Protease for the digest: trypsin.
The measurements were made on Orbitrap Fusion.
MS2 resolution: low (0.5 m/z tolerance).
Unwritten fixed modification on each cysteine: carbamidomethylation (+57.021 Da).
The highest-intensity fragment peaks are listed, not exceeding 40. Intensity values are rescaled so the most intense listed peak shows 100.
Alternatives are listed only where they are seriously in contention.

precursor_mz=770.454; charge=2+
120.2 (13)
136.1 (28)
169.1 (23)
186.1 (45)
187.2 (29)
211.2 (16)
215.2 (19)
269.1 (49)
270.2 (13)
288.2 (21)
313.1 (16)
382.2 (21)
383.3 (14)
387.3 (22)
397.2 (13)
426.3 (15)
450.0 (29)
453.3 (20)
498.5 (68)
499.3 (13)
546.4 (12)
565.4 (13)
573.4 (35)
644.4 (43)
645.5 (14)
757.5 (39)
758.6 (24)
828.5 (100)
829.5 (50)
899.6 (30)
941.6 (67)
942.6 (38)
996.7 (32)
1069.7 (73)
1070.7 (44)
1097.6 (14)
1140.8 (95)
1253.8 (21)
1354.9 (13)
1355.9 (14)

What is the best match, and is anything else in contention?
1) GQTLAQLALAWVLR: 0.99

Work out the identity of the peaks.
169.1 b2-NH3; 186.1 b2; 269.1 b3-H2O; 288.2 y2; 382.2 b4-H2O; 387.3 y3; 453.3 b5-H2O; 573.4 y4; 644.4 y5; 645.5 y5 13C; 757.5 y6; 758.6 y6 13C; 828.5 y7; 829.5 y7 13C; 941.6 y8; 942.6 y8 13C; 1069.7 y9; 1070.7 y9 13C; 1140.8 y10; 1253.8 y11; 1354.9 y12

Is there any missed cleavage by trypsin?
No missed sites.

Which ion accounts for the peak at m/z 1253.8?
The peak at m/z 1253.8 is assigned to y11, which represents the last 11 residues (LAQLALAWVLR), charge 1+.

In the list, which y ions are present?
y2, y3, y4, y5, y6, y7, y8, y9, y10, y11 and y12.

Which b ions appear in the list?
b2.